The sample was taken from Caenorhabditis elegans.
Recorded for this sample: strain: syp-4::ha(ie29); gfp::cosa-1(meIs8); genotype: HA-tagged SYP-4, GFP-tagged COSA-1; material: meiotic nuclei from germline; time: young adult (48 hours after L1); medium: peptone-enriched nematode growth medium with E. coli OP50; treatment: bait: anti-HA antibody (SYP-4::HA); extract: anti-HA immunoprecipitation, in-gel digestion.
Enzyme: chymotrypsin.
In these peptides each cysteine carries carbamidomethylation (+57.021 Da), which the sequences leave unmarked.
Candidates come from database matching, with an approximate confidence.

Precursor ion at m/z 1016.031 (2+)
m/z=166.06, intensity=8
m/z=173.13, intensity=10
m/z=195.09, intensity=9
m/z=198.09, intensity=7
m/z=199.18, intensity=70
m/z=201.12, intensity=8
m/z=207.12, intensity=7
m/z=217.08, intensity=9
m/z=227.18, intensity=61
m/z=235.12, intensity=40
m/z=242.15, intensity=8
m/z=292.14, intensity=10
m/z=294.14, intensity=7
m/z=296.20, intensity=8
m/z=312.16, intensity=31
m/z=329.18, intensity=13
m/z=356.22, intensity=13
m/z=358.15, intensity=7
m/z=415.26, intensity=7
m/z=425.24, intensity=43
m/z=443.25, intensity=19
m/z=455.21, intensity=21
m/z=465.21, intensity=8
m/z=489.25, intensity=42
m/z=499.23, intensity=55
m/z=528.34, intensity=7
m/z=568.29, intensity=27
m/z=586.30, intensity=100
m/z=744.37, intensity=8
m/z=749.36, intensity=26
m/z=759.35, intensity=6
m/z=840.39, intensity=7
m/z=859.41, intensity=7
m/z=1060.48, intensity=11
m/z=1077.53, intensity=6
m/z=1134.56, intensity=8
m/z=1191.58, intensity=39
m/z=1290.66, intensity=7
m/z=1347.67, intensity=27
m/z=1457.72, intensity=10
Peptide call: LIESIQGVGGTVQYPHGYL
Reliability: very high, 99%
Modifications: none
Share of listed intensity explained: 75%
Taxon: Caenorhabditis elegans
Order taken from the database: I5-Q6, G7-V8, T11-Q13, H16-L19
Assignments:
173.13 int SI-28
195.09 int HG
199.18 a2
201.12 int SI
207.12 int PH-28
217.08 int ES
227.18 b2
235.12 int PH
242.15 int IQ
292.14 int PHG
329.18 int SIQ
356.22 b3
358.15 int HGY
415.26 a4
425.24 b4-18
443.25 b4
455.21 int YPHG
489.25 y4
586.30 y5
749.36 y6
1077.53 y9
1134.56 y10
1191.58 y11
1347.67 y13
1457.72 y14-18